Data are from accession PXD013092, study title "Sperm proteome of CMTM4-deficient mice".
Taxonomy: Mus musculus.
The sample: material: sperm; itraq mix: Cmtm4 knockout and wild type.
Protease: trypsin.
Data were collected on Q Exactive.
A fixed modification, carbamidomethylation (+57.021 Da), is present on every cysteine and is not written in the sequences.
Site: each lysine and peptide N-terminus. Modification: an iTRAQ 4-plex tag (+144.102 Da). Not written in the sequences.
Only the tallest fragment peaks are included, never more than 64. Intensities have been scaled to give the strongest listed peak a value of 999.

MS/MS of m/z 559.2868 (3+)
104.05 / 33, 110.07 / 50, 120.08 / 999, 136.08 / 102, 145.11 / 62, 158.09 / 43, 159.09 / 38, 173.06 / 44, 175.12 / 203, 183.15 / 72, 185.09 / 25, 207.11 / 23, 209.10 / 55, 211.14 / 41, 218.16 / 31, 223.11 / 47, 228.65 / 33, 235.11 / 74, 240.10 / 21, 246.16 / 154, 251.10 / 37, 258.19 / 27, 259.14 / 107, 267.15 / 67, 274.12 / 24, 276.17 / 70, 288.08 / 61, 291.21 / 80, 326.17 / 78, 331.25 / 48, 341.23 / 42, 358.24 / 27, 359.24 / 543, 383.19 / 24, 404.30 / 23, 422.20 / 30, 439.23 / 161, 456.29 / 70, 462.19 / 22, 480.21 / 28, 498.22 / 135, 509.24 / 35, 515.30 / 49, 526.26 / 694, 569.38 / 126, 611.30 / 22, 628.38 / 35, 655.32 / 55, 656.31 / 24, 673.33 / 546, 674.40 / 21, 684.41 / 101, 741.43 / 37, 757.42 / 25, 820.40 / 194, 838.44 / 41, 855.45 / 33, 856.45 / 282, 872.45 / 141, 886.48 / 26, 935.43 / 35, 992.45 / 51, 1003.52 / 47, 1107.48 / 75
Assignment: TIPIDGDFFSYTR
Chance of being right: 99%
Other possibilities: nothing close
Mods: only the fixed ones | Formula: C75[13C]3H114N17[15N]O23 | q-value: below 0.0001 | Neutral mass: 1674.839 Da
Annotation: immonium F at 120.08 | immonium Y at 136.08 | cleaved tag at 145.11 | y(1)-NH3+ at 158.09 | int. DG at 173.06 | y(1)+ at 175.12 | int. IP-CO at 183.15 | int. FS-CO at 207.11 | int. IP at 211.14 | a(1)+ at 218.16 | int. SY-CO at 223.11 | int. FS at 235.11 | b(1)+ at 246.16 | int. SY at 251.10 | y(2)-NH3+ at 259.14 | y(2)+ at 276.17 | int. DGD at 288.08 | int. PID at 326.17 | a(2)+ at 331.25 | b(2)-H2O+ at 341.23 | b(2)+ at 359.24 | int. PIDG at 383.19 | y(3)-NH3+ at 422.20 | y(3)+ at 439.23 | b(3)+ at 456.29 | int. PIDGD at 498.22 | y(4)-NH3+ at 509.24 | y(4)+ at 526.26 | b(4)+ at 569.38 | y(5)-H2O+ at 655.32 | y(5)-NH3+ at 656.31 | y(5)+ at 673.33 | b(5)+ at 684.41 | b(6)+ at 741.43 | y(6)+ at 820.40 | b(7)-H2O+ at 838.44 | b(7)+ at 856.45 | y(7)+ at 935.43 | y(8)+ at 992.45 | b(8)+ at 1003.52 | y(9)+ at 1107.48